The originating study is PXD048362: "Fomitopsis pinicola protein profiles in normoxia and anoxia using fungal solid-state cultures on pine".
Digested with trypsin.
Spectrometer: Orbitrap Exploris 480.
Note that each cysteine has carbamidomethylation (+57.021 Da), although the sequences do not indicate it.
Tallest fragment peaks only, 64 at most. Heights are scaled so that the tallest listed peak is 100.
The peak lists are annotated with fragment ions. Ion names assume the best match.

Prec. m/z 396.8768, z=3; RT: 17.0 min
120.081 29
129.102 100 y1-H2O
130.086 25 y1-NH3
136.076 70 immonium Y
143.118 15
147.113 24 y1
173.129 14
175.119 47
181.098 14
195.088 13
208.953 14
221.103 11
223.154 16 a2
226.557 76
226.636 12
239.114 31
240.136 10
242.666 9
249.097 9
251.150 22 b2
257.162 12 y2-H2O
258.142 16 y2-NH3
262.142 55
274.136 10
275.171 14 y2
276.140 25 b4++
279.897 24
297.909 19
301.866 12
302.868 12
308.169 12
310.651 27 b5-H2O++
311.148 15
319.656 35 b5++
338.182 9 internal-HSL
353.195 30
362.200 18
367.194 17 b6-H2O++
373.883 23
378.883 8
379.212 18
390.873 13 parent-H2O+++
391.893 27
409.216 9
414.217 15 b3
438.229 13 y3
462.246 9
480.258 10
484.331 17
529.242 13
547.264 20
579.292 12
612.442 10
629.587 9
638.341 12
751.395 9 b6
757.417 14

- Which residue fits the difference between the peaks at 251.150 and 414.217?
  The gap amounts to 163.067; the matching residue is tyrosine (Y) at residue mass 163.063.

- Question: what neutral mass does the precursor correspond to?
  Neutral mass = 3 × (m/z − 1.00728) = 1187.609 Da.

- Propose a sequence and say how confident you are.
  HLYHSLYQK 99%

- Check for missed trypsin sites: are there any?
  None.

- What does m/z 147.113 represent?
  The ion at m/z 147.113 is y1, corresponding to the last residue (K), charge 1+.

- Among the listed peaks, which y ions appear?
  y1, y2 and y3.